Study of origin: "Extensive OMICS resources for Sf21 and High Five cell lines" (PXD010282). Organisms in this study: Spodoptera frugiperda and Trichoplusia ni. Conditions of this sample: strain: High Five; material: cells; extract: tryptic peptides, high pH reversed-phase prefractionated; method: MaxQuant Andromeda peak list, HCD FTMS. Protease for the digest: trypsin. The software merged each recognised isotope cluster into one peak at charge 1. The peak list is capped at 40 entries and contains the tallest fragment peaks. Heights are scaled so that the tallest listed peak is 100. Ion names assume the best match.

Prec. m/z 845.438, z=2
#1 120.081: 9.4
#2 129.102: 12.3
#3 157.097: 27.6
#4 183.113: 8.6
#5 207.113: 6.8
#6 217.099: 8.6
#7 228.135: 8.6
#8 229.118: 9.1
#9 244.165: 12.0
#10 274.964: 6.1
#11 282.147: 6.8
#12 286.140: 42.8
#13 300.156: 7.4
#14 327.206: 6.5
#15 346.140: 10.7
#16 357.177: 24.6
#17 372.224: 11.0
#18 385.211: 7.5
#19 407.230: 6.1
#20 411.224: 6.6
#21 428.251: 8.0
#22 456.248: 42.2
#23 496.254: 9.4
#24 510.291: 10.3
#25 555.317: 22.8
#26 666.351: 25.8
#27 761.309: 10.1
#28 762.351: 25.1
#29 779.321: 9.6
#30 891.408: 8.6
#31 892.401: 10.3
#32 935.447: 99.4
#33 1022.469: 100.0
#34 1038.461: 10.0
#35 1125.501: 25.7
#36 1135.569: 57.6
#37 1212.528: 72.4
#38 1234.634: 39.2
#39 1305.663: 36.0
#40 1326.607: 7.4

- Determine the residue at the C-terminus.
  Lysine, symbol K.

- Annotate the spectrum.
  y2 +PK (244.165), y3 +Y (407.230), y6 +GTT (666.351), y9 +PGD (935.447), y10 +S (1022.469), y11 +I (1135.569), y12 +V (1234.634), y13 +A (1305.663), b2 +GV (157.097), b3 +E (286.140), b4 +V (385.211), b5 +A (456.248), b6 +V (555.317), a2 (129.102), a5 (428.251), int(VE) (229.118), int(EVA-H2O) (282.147), int(EVA) (300.156)

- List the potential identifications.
  GVEVAVISPGDGTTYPK (prob. 0.99)

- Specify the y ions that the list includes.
  y2, y3, y6, y9, y10, y11, y12 and y13.

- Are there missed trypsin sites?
  No, none.